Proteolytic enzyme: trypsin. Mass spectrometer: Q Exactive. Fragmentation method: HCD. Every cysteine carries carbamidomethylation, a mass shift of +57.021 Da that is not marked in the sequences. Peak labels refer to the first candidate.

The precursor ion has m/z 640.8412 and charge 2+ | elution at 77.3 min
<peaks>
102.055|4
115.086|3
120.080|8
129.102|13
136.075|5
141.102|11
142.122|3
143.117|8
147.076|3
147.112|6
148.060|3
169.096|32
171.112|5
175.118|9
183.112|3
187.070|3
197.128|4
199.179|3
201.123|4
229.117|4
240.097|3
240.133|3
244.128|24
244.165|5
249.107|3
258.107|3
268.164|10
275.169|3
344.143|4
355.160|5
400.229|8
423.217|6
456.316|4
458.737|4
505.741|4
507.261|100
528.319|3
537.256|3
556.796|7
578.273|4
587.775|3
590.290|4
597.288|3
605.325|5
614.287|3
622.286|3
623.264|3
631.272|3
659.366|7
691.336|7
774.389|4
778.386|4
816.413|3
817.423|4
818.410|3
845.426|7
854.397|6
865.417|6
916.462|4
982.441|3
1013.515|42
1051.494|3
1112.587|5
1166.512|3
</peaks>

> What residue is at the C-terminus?
The residue is arginine (R).

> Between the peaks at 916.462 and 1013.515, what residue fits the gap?
Observed 97.053, residue mass 97.053, matched to proline (P).

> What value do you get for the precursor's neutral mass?
Neutral mass: 1279.668 Da; formula: (m/z − 1.00728) × 2.

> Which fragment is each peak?
y1 +R	175.118
y4 +PGA	400.229
y5 +K	528.319
y6 +M	659.366
y7 +D	774.389
y8 +A	845.426
y8²⁺	423.217
y9 +A	916.462
y9²⁺	458.737
y10 +P	1013.515
y10²⁺	507.261
y11 +V	1112.587
y11²⁺	556.796
y12²⁺ +P	605.325
b2 +AP	169.096
b3 +V	268.164
a2	141.102
AD internal	187.070
PV internal	197.128
PAA internal	240.133
AAD internal	258.107
PAAD internal	355.160

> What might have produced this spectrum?
- APVPAADMKPGAR | almost certain

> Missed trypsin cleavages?
Missed cleavages: none.